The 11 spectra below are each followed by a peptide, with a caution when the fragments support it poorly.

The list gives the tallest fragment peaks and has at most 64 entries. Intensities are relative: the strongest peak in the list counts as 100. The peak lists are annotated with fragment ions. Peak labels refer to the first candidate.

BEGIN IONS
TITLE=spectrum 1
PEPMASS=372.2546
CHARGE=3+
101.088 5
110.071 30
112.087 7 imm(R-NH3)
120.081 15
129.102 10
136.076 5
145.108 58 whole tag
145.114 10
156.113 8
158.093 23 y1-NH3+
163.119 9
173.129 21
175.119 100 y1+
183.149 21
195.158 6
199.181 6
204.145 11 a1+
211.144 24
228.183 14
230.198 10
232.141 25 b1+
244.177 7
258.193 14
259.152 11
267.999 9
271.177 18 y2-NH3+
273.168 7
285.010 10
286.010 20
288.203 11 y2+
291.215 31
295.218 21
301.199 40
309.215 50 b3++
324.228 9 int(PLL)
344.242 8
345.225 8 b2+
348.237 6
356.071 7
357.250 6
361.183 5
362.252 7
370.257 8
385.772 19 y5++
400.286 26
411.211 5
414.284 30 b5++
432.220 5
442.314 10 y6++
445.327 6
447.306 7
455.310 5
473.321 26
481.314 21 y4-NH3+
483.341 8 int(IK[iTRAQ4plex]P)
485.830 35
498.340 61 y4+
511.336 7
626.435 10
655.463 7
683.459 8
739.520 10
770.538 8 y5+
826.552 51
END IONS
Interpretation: [iTRAQ4plex]-SIK[iTRAQ4plex]PLLR
Certainty: 95%
Formula: C46[13C]6H95N13[15N]2O11
Monoisotopic mass: 1113.7477 Da
Precursor mass error: -5.2 ppm
Share of listed intensity explained: 44%
Order not fixed by the main ion series: P4-L5

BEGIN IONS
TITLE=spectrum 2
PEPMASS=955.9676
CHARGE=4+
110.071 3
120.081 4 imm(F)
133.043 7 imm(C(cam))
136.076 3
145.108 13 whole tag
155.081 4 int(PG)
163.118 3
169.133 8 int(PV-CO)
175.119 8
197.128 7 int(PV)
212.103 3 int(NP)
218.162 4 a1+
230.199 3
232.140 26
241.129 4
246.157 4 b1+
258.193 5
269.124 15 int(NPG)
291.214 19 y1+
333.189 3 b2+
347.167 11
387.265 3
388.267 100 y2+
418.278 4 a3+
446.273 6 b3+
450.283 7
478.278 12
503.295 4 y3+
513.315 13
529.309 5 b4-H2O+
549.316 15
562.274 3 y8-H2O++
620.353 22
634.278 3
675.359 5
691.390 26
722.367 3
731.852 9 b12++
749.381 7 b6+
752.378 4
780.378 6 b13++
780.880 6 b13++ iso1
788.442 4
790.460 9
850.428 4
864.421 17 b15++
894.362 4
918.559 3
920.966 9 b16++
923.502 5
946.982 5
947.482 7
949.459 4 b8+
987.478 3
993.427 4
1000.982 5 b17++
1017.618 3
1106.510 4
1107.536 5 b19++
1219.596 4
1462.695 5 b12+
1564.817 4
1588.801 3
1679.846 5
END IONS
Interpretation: [iTRAQ4plex]-TSLTSDAEMRPEPPALC[Carbamidomethyl]VNPGNPVFSC[Carbamidomethyl]MLDPK[iTRAQ4plex] isolated at M+2
Certainty: 85%
Formula: C158[13C]6H264N42[15N]2O52S4
Monoisotopic mass: 3817.8391 Da
Share of listed intensity explained: 54%
Order not fixed by the main ion series: T4-D6, A7-E8, M9-E12, P14-A15, V18-N19, P20-L29

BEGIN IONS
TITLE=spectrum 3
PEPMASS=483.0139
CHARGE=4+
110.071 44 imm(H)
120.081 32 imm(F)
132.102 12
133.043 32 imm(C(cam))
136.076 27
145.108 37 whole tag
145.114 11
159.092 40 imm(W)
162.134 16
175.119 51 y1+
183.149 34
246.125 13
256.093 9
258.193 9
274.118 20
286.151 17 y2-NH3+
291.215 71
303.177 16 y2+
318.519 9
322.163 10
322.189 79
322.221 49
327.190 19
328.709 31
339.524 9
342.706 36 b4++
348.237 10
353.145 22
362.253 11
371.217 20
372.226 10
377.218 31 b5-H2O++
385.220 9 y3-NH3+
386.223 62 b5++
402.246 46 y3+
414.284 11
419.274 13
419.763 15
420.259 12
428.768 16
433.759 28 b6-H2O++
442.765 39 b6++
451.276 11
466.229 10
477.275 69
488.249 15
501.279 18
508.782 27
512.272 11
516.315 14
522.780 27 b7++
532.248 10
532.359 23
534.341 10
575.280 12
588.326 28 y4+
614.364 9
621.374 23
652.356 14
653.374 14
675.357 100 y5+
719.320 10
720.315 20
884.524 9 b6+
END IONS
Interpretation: [iTRAQ4plex]-RVFHSLC[Carbamidomethyl]PISWVQR
Certainty: 99%
Formula: C85[13C]3H137N26[15N]O20S
Monoisotopic mass: 1928.0325 Da
Precursor mass error: -3.1 ppm
Share of listed intensity explained: 43%
Order not fixed by the main ion series: R1-H4, P8-I9

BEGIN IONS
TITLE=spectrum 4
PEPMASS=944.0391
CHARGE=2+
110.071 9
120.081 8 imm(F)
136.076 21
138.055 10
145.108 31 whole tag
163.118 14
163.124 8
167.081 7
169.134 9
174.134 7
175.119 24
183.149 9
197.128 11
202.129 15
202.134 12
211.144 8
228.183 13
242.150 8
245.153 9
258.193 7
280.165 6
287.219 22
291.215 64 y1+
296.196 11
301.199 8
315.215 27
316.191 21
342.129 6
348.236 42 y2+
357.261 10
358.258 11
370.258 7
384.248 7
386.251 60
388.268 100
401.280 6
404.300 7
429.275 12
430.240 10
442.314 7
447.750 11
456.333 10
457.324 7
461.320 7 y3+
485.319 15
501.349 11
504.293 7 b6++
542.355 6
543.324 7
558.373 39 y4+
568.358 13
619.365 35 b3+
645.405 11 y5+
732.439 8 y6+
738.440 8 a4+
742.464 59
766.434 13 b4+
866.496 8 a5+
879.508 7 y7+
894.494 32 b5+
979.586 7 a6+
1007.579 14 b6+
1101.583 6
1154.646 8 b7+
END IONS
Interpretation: [iTRAQ4plex]-SK[iTRAQ4plex]DFQLFSSPLGK[iTRAQ4plex] isolated at M+1
Certainty: 99%
Formula: C79[13C]9H140N19[15N]3O23
Monoisotopic mass: 1885.0675 Da
Share of listed intensity explained: 34%
Order not fixed by the main ion series: S1-D3

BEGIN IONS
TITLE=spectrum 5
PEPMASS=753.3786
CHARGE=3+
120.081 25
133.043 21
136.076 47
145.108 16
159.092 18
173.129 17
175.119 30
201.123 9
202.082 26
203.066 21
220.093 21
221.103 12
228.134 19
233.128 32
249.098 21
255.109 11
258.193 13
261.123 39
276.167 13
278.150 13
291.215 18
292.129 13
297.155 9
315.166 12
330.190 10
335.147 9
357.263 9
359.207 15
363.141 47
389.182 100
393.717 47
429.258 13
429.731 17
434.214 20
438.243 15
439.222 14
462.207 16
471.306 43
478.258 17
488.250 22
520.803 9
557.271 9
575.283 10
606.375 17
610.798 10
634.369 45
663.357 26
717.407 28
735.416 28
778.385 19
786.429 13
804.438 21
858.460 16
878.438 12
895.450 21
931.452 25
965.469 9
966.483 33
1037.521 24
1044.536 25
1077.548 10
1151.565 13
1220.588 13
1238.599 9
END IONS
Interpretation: no confident match

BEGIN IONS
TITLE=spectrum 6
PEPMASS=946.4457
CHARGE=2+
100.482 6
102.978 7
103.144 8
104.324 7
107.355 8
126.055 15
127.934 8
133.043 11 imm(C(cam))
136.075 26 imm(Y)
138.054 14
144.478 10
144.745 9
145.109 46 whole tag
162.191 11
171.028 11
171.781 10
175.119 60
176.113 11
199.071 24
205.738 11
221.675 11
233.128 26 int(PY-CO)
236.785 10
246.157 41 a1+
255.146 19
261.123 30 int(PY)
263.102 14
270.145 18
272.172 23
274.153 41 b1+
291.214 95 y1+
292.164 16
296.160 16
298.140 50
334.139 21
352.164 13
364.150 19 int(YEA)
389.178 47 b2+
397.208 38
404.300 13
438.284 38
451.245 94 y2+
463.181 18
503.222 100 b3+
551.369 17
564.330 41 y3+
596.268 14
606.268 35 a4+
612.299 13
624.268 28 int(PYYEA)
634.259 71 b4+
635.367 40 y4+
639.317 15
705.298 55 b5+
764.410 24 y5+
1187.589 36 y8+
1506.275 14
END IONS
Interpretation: [iTRAQ4plex]-EN[Deamidated]NMAPYYEALC[Carbamidomethyl]K[iTRAQ4plex]
Certainty: 95%
Formula: C77[13C]6H126N18[15N]2O26S2
Monoisotopic mass: 1890.8736 Da
Precursor mass error: +1.7 ppm
Share of listed intensity explained: 59%
Order not fixed by the main ion series: P6-Y8

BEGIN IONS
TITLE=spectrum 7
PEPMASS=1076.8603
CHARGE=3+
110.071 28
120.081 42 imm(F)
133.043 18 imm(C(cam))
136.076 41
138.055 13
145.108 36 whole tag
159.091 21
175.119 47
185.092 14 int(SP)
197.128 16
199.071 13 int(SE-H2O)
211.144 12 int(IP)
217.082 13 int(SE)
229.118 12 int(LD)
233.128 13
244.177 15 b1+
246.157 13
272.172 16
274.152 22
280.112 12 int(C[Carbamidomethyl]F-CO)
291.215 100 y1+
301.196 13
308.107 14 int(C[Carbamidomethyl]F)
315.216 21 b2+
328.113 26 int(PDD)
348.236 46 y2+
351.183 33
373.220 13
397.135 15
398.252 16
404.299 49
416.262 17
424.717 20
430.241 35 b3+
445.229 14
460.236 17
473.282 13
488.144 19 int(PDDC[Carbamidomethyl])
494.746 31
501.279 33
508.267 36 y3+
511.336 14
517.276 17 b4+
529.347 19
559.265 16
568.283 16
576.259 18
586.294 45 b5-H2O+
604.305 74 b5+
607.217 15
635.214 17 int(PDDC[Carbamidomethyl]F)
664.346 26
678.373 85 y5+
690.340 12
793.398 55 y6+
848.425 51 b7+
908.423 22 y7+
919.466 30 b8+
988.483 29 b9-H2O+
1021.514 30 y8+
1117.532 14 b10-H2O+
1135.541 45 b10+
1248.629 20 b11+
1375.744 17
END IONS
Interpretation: [iTRAQ4plex]-VADSSPFASELLIPDDC[Carbamidomethyl]FVLDN[Deamidated]GLC[Carbamidomethyl]GK[iTRAQ4plex]
Certainty: 99%
Formula: C136[13C]6H222N32[15N]2O47S2
Monoisotopic mass: 3227.5610 Da
Precursor mass error: -0.6 ppm
Share of listed intensity explained: 60%
Order not fixed by the main ion series: P6-F7, S9-E10, L12-V19, G23-L24

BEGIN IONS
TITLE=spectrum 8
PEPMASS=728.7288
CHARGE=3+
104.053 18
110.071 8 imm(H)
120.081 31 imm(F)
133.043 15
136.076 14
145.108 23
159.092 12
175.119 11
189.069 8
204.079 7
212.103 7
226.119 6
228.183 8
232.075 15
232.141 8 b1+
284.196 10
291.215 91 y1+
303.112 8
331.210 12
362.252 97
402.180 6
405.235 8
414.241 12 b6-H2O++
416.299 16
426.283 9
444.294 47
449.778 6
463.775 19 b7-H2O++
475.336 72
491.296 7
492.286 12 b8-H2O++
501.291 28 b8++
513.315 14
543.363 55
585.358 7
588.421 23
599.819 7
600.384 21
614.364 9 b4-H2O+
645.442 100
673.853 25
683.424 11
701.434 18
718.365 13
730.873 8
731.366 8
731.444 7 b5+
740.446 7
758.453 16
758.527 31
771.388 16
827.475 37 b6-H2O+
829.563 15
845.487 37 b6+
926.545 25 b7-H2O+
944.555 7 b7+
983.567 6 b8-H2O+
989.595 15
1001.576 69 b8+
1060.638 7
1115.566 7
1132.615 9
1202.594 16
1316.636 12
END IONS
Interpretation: [iTRAQ4plex]-SPFRVNVGEGSHPERVK[iTRAQ4plex] isolated at M+1
Certainty: 30%

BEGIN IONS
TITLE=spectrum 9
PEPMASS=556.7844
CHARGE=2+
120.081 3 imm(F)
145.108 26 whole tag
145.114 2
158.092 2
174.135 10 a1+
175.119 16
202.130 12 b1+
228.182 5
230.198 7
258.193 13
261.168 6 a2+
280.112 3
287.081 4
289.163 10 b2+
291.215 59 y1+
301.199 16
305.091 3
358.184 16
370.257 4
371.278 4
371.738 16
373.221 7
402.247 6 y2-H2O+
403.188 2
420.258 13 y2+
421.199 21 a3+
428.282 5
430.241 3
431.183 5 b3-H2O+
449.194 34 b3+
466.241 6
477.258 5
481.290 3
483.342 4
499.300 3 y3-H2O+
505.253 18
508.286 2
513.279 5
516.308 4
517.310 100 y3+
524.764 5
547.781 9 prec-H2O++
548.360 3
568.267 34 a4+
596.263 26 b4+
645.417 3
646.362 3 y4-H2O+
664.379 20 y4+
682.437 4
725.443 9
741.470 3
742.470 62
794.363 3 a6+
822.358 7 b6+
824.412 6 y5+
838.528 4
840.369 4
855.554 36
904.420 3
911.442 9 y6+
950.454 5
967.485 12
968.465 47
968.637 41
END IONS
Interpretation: [iTRAQ4plex]-GSC[Carbamidomethyl]FPEK[iTRAQ4plex]
Certainty: 99%
Formula: C43[13C]6H77N11[15N]2O14S
Monoisotopic mass: 1111.5576 Da
Precursor mass error: -3.0 ppm
Share of listed intensity explained: 51%
Order not fixed by the main ion series: none

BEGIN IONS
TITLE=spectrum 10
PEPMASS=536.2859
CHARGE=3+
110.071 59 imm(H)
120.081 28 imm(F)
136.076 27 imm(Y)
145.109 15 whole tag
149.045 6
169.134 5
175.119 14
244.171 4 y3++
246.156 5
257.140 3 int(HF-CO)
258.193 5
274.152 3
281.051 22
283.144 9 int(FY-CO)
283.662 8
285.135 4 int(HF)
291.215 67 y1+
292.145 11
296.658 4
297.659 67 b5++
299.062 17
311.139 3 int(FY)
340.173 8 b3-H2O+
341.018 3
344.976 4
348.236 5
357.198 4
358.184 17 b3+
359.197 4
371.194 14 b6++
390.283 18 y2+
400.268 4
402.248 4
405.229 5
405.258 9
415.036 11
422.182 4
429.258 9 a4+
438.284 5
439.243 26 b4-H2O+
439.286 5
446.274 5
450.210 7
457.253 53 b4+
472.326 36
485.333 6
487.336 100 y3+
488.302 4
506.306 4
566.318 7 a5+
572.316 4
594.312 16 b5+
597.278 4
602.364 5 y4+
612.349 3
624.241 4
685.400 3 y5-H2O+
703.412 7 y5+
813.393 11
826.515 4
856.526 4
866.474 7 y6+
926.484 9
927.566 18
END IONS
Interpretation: [iTRAQ4plex]-S[Dehydrated]GSVHFYTDPVK[iTRAQ4plex]
Certainty: 45%
Other contenders: [iTRAQ4plex]-SGS[Dehydrated]VHFYTDPVK[iTRAQ4plex], probability 45%

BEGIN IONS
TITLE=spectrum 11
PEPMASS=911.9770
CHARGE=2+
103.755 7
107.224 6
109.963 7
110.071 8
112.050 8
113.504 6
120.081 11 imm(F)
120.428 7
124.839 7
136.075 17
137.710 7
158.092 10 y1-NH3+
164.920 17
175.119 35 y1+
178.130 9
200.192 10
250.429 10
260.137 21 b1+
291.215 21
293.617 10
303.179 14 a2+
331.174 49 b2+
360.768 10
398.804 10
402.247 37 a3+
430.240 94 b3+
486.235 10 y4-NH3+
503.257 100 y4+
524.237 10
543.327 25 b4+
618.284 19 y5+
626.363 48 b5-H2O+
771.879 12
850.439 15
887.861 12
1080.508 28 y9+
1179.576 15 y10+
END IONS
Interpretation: [iTRAQ4plex]-DAVITVPAFFN[Deamidated]QAER
Certainty: 99%
Formula: C80[13C]3H127N20[15N]O25
Monoisotopic mass: 1821.9383 Da
Precursor mass error: +0.6 ppm
Share of listed intensity explained: 70%
Order not fixed by the main ion series: P7-F10, Q12-E14

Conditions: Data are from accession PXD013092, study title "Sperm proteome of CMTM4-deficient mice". Sampled organism(s): Mus musculus. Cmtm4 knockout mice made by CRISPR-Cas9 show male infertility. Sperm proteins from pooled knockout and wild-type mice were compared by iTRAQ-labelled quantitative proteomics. Pooled sperm proteins reduced with DTT, alkylated with iodoacetamide, trypsin digested overnight, iTRAQ labelled; analysed on a Q Exactive. The sample: material: sperm; itraq mix: Cmtm4 knockout and wild type. The enzyme used for digestion was trypsin. Measured on Q Exactive.